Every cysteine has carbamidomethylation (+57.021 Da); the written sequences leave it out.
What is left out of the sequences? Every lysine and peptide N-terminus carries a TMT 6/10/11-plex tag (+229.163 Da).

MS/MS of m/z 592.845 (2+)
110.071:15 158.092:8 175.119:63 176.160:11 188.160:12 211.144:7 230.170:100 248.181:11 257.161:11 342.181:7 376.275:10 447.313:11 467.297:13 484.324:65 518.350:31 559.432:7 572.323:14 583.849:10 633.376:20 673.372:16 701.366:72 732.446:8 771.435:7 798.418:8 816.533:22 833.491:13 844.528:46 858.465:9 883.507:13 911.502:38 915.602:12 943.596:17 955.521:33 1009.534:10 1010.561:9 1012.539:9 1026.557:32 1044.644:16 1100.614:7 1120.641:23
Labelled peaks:
175.119: y1
484.324: y4
771.435: y7
858.465: y8
572.323: b4
701.366: b5
798.418: b6
911.502: b7
1010.561: b8
158.092: y1-NH3
257.161: y2-NH3
467.297: y4-NH3
673.372: a5
883.507: a7
230.170: intact tag
Candidates:
- PSGTEPLVR: 0.99
Formula: C49[13C]4H90N13[15N]O16; Theoretical neutral mass: 1183.6764 Da; Matched intensity: 53%; Neutral mass: 1183.675 Da; Order taken from the database: G3-T4

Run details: Sample source (organism): Staphylococcus aureus. Sample details: tmt mix: ticagrelor doses and temperatures (2D thermal proteome profiling). Protease used: trypsin. MS instrument: Q Exactive.